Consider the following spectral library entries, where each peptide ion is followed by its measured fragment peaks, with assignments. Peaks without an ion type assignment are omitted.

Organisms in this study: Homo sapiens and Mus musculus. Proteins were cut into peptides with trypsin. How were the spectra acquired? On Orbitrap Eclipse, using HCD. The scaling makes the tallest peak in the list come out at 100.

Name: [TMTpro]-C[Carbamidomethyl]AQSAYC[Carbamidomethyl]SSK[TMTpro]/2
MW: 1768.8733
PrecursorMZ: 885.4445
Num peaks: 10
305.214 66 cleaved tag
437.250 56 a1
451.320 66 y1
465.245 100 b1
538.352 49 y2
625.386 47 y3
664.339 100 b3
751.375 53 b4
785.413 45 y4
822.407 54 b5
Est. probability: 0.99